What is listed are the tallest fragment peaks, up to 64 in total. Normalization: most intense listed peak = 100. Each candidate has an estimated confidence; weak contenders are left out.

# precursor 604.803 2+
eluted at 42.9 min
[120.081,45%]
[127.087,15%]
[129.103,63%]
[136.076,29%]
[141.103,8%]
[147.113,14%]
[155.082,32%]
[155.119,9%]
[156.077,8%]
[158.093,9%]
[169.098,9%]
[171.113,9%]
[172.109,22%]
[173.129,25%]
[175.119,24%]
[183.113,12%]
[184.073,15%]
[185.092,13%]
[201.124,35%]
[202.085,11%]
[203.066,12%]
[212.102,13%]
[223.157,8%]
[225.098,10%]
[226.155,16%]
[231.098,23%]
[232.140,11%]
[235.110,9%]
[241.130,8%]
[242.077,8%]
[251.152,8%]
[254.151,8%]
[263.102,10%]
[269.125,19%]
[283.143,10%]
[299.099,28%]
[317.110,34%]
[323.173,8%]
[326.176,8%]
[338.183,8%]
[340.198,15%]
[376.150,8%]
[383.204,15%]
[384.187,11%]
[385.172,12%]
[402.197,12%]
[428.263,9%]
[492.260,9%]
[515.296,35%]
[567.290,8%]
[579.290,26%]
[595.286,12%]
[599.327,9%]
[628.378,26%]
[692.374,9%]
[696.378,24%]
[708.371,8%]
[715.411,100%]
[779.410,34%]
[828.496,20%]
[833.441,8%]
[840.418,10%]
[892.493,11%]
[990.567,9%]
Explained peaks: 158.093: y1-NH3, 175.119: y1, 184.073: b3-H2O, 202.085: b3, 232.140: y2, 299.099: b4-H2O, 317.110: b4, 338.183: y6-NH3(2+), 428.263: y4-CH4SO, 492.260: y4, 515.296: y5-CH4SO, 567.290: y11-H2O(2+), 579.290: y5, 628.378: y6-CH4SO, 692.374: y6, 715.411: y7-CH4SO, 779.410: y7, 828.496: y8-CH4SO, 892.493: y8
Suggested sequence: GGSDISLSLM(ox)GR (very strong)
Chemical formula: C48H85N15O19S; Theoretical neutral mass: 1207.5867 Da; Share of listed intensity explained: 39%; Backbone bonds with an ion: 8 of 11; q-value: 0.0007; From protein: Uncharacterized protein (ALT_2292, A0AAN4T8J2); Measured neutral mass: 1207.591 Da; Peptide ends: one end was not made by the enzyme

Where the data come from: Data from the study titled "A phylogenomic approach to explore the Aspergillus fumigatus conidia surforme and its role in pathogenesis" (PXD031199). Enzymatic digestion was performed using trypsin. Instrument | Q Exactive HF.